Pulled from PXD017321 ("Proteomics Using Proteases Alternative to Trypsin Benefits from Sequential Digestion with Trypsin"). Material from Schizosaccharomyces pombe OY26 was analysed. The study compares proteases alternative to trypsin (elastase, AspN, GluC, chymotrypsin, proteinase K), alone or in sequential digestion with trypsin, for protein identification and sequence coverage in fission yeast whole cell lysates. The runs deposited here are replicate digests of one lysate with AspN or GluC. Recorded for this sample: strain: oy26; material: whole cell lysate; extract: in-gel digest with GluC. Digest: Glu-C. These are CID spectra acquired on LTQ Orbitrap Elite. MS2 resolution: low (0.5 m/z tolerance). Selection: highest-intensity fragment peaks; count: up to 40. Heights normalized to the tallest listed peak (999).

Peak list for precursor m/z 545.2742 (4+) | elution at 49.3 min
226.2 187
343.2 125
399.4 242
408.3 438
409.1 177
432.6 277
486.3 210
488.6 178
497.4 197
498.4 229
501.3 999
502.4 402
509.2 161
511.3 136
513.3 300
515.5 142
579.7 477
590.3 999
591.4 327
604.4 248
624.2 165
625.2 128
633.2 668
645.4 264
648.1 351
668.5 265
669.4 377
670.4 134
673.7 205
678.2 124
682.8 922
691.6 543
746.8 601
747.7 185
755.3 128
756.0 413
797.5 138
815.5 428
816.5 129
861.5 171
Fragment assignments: 399.4 [b7(2+)]; 408.3 [y7(2+)]; 432.6 [y11(3+)]; 486.3 [y9(2+)]; 501.3 [b4]; 502.4 [b4 M+1]; 511.3 [b9(2+)]; 579.7 [y10(2+)]; 590.3 [y5]; 591.4 [y5 M+1]; 604.4 [b10(2+)]; 633.2 [b11(2+)]; 648.1 [y11(2+)]; 669.4 [b6]; 670.4 [b6 M+1]; 682.8 [b12(2+)]; 691.6 [y12(2+)]; 755.3 [y13(2+)]; 797.5 [b7]; 815.5 [y7]; 816.5 [y7 M+1]
Candidate: [+42.0106]-STRNPAQSHWGVPKGQRTE
Certainty: near certain
Not ruled out: none in contention
Chemical formula: C92H144N32O30; Calculated mass: 2177.0726 Da; Explained intensity: 67%; Bonds covered: 9 of 18; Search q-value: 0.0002; Source protein: Probable cysteine--tRNA ligase (SPAC29E6.06c, Q09860); Residues whose order the peaks leave open: S1-N4, P5-A6, P13-K14, G15-E19